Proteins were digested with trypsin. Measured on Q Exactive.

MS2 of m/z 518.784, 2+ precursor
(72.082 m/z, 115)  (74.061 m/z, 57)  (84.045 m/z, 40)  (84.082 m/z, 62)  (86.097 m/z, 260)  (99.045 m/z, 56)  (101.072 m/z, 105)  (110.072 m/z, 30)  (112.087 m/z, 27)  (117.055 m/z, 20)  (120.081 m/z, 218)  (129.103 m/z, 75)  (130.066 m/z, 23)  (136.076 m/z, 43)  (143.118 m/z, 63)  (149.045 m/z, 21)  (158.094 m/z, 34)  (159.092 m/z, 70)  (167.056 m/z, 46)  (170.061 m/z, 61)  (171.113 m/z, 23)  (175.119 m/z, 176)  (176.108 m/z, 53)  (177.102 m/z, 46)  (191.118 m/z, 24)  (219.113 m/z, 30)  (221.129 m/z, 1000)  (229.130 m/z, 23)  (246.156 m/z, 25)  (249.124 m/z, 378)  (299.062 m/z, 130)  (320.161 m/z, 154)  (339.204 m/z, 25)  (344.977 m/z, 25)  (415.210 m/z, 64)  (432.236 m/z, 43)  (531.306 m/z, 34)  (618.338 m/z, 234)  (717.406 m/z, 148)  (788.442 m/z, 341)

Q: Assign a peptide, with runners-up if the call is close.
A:
- TFAVSVWAR 99%

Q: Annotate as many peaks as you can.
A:
mz,ion
72.082,V immonium
74.061,a1
112.087,R-NH3 immonium
120.081,F immonium
143.118,int AV-CO
158.094,y1-NH3
159.092,W immonium
171.113,int AV
175.119,y1
191.118,int FA-CO
219.113,int FA
221.129,a2
229.130,y2-NH3
246.156,y2
249.124,b2
320.161,b3
415.210,y3-NH3
432.236,y3
531.306,y4
618.338,y5
717.406,y6
788.442,y7